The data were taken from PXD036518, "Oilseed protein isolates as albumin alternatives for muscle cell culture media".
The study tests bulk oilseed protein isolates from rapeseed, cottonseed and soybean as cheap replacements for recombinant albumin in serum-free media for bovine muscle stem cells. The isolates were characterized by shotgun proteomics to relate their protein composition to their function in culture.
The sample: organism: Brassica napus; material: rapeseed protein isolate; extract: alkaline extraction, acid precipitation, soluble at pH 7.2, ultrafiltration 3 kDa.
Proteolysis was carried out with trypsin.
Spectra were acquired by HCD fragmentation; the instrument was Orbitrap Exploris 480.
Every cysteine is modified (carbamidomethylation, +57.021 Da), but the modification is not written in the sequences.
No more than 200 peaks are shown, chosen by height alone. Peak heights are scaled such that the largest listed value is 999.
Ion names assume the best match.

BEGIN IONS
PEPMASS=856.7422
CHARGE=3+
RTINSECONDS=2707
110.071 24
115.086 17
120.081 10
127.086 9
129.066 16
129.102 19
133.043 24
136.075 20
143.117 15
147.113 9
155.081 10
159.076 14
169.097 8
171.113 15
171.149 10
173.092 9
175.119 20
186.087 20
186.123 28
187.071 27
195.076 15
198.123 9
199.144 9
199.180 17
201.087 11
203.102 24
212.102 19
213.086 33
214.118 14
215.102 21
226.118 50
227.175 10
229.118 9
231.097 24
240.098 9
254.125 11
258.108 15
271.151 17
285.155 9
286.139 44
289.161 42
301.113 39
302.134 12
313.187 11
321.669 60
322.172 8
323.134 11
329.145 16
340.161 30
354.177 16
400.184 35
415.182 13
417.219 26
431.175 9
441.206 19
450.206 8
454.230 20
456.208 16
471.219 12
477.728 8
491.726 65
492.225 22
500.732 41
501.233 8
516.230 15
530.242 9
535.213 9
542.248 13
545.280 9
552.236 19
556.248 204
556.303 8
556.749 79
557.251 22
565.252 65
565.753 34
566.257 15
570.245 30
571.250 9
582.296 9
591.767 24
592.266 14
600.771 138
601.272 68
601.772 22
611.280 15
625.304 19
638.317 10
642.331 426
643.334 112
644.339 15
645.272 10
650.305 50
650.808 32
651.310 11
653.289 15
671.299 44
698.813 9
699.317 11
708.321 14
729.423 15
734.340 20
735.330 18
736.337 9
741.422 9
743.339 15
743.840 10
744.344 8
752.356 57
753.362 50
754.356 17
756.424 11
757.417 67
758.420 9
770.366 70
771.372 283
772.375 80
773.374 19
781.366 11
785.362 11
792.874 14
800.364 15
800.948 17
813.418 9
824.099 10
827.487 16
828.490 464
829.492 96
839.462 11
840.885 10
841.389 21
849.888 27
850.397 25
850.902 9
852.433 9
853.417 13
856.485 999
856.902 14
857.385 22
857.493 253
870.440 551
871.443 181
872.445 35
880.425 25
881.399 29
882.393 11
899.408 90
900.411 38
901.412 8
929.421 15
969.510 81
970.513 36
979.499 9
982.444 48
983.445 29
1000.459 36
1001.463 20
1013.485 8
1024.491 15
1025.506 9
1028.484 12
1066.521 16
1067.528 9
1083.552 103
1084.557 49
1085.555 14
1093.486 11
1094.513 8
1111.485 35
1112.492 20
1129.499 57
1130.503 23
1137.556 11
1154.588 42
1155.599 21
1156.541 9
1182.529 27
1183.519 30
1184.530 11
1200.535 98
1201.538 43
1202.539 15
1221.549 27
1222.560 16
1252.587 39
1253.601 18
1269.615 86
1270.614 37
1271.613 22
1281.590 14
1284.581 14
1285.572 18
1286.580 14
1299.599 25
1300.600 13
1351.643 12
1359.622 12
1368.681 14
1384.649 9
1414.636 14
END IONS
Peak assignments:
  143.117 int AV-CO
  159.076 int DA-CO
  171.113 int AV
  171.149 int VV-CO
  173.092 int EA-CO
  175.119 y1
  186.087 int AN
  186.123 int NV-CO
  187.071 int DA
  195.076 b2-NH3
  198.123 int PQ-CO
  199.144 int VV
  201.087 int EA
  203.102 int TE-CO
  212.102 b2
  213.086 int TE-H2O
  214.118 int NV
  215.102 int VD
  226.118 int PQ
  229.118 int VE
  231.097 int TE
  271.151 y3-H2O
  285.155 int ANV
  286.139 int AVD
  289.161 y3
  301.113 int DAN
  302.134 int TEA
  313.187 int NVV
  321.669 y6 2+
  322.172 y6 2+ isotope
  323.134 b3-NH3
  340.161 b3
  354.177 int PQQ
  400.184 int VDAN
  415.182 int EAVD
  417.219 y4
  431.175 int ETEA
  441.206 b4
  454.230 int VEPQ
  545.280 y5
  552.236 b5-H2O
  570.245 b5
  571.250 b5 isotope
  625.304 y6-NH3
  642.331 y6
  643.334 y6 isotope
  644.339 y6 2nd isotope
  653.289 b6-H2O
  671.299 b6
  752.356 b7-H2O
  753.362 b7-H2O isotope
  770.366 b7
  771.372 y7
  772.375 y7 isotope
  773.374 y7 2nd isotope
  852.433 y8-H2O
  853.417 y8-NH3
  870.440 y8
  871.443 y8 isotope
  872.445 y8 2nd isotope
  881.399 b8-H2O
  899.408 b8
  900.411 b8 isotope
  901.412 b8 2nd isotope
  969.510 y9
  970.513 y9 isotope
  982.444 b9-H2O
  983.445 b9-H2O isotope
  1000.459 b9
  1001.463 b9 isotope
  1066.521 y10-NH3
  1067.528 y10-NH3 isotope
  1083.552 y10
  1084.557 y10 isotope
  1085.555 y10 2nd isotope
  1111.485 b10-H2O
  1112.492 b10-H2O isotope
  1129.499 b10
  1130.503 b10 isotope
  1137.556 y11-NH3
  1154.588 y11
  1155.599 y11 isotope
  1182.529 b11-H2O
  1183.519 b11-NH3
  1184.530 b11-NH3 isotope
  1200.535 b11
  1201.538 b11 isotope
  1202.539 b11 2nd isotope
  1252.587 y12-NH3
  1269.615 y12
  1270.614 y12 isotope
  1271.613 a12
  1281.590 b12-H2O
  1299.599 b12
  1300.600 b12 isotope
  1368.681 y13
  1414.636 b13
Assignment: PNQTETVETEAVDANVVEPQQGGR, weak, 40%; NPQTETVETEAVDANVVEPQQGGR, very weak, 30%
Precursor neutral mass: 2567.205 Da